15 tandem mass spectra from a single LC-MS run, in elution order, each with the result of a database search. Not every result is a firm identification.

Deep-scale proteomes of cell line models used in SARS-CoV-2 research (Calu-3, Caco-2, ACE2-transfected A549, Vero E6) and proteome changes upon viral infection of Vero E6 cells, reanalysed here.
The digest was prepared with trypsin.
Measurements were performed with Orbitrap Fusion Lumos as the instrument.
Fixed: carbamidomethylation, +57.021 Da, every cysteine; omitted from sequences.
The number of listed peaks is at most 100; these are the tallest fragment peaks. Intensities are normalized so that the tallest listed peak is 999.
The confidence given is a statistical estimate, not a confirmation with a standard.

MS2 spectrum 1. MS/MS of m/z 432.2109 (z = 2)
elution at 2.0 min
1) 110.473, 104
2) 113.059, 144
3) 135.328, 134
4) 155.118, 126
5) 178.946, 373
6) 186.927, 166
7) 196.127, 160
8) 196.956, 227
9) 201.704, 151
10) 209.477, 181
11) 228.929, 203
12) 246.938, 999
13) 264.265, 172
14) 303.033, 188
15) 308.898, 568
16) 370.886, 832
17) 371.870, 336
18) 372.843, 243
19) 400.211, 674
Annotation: no assignments
ID: unidentified

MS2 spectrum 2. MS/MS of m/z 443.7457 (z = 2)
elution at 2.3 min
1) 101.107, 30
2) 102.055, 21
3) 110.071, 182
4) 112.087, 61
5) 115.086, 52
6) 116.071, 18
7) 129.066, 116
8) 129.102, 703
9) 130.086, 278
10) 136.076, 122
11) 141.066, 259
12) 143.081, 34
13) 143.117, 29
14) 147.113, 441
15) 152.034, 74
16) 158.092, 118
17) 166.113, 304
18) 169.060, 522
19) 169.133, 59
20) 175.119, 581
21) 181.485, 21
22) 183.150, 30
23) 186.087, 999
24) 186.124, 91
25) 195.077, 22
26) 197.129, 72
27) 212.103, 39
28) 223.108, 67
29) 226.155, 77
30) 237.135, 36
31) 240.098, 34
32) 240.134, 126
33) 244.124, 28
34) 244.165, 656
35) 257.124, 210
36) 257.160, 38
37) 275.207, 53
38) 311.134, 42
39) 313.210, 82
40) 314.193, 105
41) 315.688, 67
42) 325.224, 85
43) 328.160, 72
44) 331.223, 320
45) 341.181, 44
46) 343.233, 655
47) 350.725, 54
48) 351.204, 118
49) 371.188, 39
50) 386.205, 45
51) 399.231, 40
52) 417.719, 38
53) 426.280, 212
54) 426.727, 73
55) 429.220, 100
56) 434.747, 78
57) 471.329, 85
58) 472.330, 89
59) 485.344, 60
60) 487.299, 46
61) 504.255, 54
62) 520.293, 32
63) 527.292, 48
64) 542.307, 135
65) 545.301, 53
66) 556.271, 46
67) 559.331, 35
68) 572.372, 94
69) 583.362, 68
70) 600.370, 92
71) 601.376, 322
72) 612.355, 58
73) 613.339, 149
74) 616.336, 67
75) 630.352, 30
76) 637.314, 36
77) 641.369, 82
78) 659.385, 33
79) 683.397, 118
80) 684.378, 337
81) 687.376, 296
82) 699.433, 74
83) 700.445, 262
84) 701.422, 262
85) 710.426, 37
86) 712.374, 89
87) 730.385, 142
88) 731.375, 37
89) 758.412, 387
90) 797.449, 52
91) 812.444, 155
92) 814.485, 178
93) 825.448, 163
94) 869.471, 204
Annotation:
y1 +R: 175.119
y2 +R: 331.223
y4 +EV: 559.331
y5^2 +A: 315.688
b2 +QQ: 257.124
b3 +A: 328.160
b5 +EV: 556.271
b6 +R: 712.374
y1-17: 158.092
y2-18: 313.210
y2-17: 314.193
y4-17: 542.307
y5-18: 612.355
y5-17: 613.339
b2-17: 240.098
b3-17: 311.134
a6: 684.378
immonium E: 102.055
immonium R-17: 112.087
ID: QQAEVRR
Confidence: 65%
Not ruled out: something unlisted (35%)

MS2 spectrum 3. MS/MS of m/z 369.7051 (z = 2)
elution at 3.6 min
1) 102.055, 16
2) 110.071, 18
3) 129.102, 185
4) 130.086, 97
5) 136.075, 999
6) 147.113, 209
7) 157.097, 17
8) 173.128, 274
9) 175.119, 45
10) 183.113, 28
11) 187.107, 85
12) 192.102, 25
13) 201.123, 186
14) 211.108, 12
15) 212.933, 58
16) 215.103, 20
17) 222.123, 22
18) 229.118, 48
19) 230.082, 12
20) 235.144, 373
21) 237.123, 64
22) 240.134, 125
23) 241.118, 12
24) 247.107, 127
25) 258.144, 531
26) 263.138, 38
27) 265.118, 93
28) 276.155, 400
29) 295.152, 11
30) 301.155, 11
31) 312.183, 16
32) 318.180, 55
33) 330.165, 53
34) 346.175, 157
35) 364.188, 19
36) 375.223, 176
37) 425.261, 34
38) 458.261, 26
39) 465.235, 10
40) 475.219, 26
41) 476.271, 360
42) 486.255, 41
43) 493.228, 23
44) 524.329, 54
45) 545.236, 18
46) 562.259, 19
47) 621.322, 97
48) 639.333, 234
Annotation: no assignments
ID: unidentified

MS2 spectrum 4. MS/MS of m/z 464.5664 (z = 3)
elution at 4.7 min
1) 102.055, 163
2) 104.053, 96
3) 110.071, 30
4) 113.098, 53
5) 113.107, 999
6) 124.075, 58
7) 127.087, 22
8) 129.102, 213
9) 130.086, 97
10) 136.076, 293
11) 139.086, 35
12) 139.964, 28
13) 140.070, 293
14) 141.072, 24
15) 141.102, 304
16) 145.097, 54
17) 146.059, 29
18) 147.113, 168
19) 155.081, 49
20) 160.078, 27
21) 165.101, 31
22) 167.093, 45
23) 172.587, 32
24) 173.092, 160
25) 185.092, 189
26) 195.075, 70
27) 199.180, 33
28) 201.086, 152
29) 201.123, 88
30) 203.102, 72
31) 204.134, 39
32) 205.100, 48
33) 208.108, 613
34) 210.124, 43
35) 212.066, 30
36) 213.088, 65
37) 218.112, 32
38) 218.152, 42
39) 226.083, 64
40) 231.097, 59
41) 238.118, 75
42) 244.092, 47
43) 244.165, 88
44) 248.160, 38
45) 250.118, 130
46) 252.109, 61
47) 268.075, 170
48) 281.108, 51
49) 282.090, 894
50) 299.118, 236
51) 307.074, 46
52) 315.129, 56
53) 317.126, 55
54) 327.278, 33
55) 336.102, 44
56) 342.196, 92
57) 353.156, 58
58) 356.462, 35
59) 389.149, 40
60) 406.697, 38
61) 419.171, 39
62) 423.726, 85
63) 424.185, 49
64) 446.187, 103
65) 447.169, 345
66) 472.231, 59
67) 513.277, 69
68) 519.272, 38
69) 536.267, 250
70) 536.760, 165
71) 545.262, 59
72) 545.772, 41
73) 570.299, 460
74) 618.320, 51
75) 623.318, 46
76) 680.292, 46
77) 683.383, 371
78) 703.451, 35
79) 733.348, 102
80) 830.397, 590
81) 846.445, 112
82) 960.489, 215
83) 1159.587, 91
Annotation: no assignments
ID: no confident match

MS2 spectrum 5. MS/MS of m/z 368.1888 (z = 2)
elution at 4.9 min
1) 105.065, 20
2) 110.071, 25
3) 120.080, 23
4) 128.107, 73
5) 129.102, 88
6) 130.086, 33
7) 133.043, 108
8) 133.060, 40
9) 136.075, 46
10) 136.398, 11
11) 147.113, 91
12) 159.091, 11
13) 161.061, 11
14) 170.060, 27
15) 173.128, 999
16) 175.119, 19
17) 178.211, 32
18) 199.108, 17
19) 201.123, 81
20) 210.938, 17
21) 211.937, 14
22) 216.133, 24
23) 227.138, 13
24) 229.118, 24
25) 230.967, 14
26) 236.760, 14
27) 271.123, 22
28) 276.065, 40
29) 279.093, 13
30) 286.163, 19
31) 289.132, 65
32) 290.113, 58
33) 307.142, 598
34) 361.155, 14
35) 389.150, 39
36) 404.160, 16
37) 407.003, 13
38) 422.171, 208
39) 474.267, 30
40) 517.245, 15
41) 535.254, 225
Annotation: no assignments
ID: no peptide assigned

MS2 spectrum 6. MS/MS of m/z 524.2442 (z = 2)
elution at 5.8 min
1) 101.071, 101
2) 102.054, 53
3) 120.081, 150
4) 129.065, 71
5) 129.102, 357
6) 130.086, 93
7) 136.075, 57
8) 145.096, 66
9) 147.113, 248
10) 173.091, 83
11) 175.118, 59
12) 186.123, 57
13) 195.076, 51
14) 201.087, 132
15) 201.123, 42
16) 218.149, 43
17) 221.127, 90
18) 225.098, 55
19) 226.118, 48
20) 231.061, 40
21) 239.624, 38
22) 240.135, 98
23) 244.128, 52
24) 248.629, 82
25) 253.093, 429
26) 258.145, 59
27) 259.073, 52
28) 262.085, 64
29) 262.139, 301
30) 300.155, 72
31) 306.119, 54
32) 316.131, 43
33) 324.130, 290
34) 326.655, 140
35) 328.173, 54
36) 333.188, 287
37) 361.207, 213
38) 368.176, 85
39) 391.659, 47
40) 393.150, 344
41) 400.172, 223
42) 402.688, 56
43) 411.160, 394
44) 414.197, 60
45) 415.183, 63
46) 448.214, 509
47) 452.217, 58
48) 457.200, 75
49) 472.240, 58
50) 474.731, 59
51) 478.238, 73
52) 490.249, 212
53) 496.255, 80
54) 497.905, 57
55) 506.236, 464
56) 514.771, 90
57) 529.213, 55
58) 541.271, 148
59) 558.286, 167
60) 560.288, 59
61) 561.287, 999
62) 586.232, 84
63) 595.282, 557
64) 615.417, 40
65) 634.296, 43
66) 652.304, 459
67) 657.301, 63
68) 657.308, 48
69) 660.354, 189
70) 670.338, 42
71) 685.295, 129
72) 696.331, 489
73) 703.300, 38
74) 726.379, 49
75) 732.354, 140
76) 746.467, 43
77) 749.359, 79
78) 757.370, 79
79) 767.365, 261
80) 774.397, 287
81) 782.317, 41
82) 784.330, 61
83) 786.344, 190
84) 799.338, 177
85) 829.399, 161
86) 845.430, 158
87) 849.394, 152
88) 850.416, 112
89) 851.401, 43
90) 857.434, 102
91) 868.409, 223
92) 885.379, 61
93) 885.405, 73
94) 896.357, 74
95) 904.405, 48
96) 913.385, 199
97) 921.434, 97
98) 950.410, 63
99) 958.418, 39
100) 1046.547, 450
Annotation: no assignments
ID: unknown

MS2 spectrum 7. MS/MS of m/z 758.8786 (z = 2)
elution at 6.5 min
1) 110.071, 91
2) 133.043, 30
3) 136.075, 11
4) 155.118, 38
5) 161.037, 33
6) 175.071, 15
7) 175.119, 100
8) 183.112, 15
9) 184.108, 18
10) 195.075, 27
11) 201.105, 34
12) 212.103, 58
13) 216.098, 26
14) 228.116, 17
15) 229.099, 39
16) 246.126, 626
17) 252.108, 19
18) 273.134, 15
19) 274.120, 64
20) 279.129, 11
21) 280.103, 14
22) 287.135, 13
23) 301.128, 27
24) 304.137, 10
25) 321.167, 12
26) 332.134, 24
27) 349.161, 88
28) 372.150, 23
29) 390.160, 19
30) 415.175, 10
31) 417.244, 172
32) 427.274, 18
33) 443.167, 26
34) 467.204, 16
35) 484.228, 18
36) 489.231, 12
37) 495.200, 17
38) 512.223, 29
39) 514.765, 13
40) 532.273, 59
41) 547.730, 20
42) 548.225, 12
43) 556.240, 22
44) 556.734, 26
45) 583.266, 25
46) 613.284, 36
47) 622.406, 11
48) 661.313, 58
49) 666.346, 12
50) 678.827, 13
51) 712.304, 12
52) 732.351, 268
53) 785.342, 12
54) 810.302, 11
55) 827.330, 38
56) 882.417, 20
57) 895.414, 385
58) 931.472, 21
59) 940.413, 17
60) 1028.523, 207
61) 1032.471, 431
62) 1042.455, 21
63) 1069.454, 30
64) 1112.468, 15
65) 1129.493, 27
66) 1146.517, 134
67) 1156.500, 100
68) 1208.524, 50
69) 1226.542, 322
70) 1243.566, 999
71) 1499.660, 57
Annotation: no assignments
ID: unidentified

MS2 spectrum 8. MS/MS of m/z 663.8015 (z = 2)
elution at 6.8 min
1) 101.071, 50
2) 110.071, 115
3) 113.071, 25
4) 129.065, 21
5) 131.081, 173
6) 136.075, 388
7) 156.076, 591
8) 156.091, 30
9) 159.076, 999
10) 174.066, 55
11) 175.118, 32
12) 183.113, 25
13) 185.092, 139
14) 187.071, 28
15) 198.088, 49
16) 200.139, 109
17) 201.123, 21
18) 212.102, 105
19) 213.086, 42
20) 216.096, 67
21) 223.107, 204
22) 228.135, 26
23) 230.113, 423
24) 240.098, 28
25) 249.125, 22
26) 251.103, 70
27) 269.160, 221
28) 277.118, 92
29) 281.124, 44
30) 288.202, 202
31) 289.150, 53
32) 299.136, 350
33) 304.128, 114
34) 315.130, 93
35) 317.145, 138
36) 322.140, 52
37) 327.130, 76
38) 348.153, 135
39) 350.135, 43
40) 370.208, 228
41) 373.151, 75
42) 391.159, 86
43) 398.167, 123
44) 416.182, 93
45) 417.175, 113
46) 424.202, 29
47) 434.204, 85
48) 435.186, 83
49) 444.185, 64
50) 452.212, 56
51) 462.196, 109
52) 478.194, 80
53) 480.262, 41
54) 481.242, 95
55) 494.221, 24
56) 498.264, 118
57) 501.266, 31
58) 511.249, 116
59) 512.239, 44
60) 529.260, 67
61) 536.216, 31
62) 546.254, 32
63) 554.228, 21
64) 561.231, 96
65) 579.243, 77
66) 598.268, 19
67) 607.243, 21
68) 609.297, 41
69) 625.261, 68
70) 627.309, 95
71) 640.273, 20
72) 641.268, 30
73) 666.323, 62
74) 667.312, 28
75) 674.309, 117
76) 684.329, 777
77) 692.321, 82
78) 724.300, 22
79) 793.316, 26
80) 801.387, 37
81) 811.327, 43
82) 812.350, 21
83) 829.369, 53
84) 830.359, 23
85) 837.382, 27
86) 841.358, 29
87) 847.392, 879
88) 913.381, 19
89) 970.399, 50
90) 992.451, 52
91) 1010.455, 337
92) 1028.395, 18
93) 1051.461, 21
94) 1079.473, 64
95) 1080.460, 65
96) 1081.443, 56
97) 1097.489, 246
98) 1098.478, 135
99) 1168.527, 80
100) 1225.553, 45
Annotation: no assignments
ID: no confident match

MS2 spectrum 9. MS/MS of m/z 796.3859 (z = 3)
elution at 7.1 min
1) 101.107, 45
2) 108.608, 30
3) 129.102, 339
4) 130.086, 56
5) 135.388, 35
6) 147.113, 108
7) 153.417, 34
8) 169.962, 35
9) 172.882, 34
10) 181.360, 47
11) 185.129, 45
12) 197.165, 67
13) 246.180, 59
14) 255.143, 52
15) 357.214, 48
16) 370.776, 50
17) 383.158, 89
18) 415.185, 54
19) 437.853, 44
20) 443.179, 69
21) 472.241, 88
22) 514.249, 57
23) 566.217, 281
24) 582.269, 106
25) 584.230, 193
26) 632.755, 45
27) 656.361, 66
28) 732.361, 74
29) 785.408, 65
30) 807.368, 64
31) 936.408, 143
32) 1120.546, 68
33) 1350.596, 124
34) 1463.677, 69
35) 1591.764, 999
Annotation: no assignments
ID: unknown

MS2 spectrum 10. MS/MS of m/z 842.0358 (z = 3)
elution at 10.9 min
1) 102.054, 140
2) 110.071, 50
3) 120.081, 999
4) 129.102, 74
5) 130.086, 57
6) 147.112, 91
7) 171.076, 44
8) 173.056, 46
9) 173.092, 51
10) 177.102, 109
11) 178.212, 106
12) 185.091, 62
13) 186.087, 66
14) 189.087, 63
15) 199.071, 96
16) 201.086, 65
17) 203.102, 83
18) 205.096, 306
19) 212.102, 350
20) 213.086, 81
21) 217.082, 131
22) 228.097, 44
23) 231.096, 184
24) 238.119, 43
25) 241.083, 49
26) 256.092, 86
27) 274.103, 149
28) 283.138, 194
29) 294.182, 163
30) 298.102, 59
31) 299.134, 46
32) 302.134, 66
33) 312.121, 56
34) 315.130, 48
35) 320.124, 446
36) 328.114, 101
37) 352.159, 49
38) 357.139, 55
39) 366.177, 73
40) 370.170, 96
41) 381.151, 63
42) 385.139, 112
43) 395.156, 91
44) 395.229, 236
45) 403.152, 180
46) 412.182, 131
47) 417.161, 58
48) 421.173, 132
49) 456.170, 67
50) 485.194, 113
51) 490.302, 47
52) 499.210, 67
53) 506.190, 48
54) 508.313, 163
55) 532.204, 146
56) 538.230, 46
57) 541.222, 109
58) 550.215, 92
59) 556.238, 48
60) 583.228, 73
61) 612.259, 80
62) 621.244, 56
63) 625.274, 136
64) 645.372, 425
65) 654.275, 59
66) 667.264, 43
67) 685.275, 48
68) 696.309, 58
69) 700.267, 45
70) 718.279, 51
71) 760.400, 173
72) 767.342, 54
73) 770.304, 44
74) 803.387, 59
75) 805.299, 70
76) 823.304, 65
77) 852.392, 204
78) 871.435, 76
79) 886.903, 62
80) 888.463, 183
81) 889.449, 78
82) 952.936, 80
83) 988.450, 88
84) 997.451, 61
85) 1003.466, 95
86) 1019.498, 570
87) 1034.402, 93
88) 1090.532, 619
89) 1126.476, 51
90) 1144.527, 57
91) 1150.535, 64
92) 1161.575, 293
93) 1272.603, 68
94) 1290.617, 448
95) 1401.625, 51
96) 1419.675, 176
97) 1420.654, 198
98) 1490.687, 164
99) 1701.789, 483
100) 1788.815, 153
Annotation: no assignments
ID: not identified

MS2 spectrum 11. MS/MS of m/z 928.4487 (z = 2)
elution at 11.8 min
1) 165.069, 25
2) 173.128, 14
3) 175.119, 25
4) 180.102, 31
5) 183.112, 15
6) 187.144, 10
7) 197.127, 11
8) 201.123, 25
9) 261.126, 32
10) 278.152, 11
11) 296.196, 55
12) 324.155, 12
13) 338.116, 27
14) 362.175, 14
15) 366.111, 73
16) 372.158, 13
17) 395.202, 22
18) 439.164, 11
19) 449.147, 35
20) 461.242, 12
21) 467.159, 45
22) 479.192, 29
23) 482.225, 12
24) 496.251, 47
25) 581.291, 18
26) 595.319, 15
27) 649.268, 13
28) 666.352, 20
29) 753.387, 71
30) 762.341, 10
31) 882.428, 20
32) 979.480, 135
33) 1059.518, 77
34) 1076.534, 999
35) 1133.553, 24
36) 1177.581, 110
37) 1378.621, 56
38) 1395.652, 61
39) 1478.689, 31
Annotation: no assignments
ID: unassigned

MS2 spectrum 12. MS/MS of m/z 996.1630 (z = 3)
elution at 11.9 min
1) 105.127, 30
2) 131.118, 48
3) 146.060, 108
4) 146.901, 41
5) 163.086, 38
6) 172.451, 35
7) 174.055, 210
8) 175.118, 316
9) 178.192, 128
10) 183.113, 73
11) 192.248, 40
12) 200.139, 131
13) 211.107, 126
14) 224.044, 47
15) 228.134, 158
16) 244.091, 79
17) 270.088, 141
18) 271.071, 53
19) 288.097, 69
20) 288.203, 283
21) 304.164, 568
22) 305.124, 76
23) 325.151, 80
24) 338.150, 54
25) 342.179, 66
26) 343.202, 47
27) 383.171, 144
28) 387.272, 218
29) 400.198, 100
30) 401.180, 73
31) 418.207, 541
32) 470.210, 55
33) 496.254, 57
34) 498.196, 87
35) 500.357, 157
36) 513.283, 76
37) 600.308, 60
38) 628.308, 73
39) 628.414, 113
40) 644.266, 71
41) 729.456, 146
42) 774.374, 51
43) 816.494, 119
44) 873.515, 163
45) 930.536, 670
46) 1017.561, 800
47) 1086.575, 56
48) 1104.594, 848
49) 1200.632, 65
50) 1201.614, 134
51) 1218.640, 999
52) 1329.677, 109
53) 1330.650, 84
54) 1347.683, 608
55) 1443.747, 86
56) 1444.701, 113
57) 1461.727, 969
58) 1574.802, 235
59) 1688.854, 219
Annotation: no assignments
ID: none found

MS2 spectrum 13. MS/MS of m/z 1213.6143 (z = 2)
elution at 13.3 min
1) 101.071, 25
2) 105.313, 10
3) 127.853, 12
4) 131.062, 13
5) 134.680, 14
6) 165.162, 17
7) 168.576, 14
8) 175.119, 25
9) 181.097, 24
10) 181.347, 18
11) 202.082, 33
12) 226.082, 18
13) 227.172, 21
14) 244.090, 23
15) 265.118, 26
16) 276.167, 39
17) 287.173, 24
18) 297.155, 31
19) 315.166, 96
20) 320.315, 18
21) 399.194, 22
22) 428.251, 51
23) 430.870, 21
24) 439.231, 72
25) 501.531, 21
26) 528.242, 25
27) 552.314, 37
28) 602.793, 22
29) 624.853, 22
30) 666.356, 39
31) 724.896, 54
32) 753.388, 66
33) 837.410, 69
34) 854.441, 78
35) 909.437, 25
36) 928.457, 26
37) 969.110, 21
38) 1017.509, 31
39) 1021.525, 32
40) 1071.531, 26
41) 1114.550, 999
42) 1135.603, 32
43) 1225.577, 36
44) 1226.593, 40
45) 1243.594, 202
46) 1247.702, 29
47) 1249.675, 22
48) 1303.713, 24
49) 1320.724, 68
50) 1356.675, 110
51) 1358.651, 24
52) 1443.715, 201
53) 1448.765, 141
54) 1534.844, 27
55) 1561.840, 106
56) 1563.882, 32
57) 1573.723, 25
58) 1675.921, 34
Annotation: no assignments
ID: none found

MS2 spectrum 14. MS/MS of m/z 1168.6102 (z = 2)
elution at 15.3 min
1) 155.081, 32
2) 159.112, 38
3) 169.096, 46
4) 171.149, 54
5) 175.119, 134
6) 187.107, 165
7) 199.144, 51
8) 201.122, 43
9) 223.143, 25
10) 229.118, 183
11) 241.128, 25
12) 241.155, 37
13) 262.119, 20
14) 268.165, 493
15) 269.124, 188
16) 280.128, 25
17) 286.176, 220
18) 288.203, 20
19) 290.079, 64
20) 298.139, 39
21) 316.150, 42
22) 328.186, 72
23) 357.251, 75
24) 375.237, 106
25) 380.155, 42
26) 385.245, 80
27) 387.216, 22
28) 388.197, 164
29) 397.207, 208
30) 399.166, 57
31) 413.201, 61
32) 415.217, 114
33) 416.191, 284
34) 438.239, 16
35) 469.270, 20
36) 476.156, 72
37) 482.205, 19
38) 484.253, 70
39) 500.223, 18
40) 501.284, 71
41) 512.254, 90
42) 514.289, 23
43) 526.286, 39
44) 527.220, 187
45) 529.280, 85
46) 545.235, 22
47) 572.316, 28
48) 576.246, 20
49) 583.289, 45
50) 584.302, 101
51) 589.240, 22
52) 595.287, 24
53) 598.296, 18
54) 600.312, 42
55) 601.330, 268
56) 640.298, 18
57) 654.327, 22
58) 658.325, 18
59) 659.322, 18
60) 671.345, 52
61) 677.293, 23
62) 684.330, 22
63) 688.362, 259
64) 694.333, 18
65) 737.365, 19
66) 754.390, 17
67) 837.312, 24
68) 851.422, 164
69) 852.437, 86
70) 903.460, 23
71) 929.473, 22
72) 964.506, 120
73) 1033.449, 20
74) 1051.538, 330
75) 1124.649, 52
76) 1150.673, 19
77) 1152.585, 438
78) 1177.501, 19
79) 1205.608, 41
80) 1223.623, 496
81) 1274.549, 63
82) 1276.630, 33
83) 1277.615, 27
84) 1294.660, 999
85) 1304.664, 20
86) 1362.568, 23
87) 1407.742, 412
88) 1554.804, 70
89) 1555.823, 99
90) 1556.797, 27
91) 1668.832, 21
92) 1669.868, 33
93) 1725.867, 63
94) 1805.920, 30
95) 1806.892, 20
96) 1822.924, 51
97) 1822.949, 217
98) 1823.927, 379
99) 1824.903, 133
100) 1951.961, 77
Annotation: no assignments
ID: unassigned

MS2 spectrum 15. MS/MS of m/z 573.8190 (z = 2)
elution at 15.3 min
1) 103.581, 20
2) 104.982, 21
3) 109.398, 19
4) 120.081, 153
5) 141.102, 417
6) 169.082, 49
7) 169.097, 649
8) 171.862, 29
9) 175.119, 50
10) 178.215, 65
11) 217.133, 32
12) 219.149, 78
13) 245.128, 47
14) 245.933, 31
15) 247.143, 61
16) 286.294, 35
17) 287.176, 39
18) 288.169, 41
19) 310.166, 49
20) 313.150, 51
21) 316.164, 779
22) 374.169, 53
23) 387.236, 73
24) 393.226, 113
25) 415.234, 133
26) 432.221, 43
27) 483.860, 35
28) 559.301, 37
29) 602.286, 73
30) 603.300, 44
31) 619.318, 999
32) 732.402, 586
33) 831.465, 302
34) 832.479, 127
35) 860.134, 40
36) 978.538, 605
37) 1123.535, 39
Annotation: no assignments
ID: not identified